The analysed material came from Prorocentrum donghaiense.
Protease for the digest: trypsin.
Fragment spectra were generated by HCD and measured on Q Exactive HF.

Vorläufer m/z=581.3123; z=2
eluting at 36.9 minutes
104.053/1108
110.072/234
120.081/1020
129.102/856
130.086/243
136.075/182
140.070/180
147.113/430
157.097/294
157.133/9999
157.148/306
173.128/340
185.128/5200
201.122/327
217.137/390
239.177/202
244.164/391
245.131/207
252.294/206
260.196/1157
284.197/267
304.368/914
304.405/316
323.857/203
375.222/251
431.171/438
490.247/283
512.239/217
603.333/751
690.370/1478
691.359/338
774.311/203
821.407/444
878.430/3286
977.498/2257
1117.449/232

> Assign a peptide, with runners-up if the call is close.
AIVGMSLDDIK
Confidence: secure, 99%
Lower-ranked matches: n/a

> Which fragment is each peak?
y1 +K	147.113
y2 +I	260.196
y3 +D	375.222
y4 +D	490.247
y5 +L	603.333
y6 +S	690.370
y7 +M	821.407
y8 +G	878.430
y9 +V	977.498
b2 +AI	185.128
b3 +V	284.197
y1-H2O	129.102
y1-NH3	130.086
a2	157.133
int. VG	157.097
int. SL-CO	173.128
int. SL	201.122
imm. M	104.053

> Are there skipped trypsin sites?
Count: 0.